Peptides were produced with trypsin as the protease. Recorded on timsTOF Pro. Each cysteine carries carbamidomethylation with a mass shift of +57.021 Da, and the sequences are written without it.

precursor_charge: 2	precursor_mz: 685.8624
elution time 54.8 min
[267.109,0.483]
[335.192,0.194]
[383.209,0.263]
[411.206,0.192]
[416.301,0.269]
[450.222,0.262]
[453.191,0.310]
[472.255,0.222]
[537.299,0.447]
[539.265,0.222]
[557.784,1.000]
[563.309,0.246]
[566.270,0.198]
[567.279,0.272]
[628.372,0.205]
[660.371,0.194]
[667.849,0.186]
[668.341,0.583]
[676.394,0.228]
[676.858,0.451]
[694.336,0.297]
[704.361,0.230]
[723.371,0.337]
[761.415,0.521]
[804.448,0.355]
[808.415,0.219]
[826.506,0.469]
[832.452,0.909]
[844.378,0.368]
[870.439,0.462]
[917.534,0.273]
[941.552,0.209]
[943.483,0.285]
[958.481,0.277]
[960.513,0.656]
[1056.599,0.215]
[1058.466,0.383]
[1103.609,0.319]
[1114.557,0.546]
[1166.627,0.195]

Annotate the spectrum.
416.30 (y3 +LRK), 660.37 (y5 +ED), 761.42 (y6 +T), 832.45 (y7 +A), 960.51 (y8 +Q), 537.30 (y9++ +I), 411.21 (b3 +[-17.0265]-QWI), 539.27 (b4 +Q), 943.48 (y8-NH3), 472.26 (y8-NH3++), 383.21 (a3), 676.86 (p-H2O++)

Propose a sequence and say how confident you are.
[-17.0265]-QWIQATEDLRK (99%)

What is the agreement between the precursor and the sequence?
Theoretical m/z 685.8568; mass error +8.2 ppm.

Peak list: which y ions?
y3, y5, y6, y7, y8 and y9.

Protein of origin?
Glycosyltransferase 2-like domain-containing protein (EDS130_LOCUS7106, A0A813W1G8, Adineta ricciae), residues 86 to 96; number of other genes with the same peptide: 4.

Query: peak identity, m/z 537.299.
m/z 537.299: y9++, the last 9 residues (IQATEDLRK), charge 2+.